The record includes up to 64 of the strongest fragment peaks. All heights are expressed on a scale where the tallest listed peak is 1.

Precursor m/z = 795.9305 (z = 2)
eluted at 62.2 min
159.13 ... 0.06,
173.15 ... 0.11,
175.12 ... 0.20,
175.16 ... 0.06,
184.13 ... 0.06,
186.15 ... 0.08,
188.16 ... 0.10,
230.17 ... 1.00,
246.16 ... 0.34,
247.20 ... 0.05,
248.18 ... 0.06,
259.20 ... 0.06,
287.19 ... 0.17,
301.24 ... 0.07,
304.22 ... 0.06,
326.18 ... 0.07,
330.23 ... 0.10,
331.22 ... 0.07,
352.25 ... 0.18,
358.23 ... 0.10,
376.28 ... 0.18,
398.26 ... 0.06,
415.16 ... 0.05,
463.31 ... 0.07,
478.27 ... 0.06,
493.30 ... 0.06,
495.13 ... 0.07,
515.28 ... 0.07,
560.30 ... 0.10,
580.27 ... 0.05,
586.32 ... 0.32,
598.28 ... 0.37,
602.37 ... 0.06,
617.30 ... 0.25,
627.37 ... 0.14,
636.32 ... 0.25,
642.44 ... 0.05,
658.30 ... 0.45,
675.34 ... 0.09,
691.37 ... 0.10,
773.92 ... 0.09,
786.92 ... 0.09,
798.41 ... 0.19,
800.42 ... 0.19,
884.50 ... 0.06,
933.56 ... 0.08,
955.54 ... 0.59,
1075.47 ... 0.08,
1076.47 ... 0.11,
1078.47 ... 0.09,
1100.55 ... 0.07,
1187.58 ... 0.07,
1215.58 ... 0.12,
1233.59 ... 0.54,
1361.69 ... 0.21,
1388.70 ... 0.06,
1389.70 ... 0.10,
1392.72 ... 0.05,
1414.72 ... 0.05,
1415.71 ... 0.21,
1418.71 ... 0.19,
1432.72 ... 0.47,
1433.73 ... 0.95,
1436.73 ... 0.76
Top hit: no confident match

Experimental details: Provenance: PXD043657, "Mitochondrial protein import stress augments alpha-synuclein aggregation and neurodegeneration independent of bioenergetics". The sample derives from Mus musculus. The peptides result from digestion with trypsin. Instrument | Orbitrap Fusion Lumos.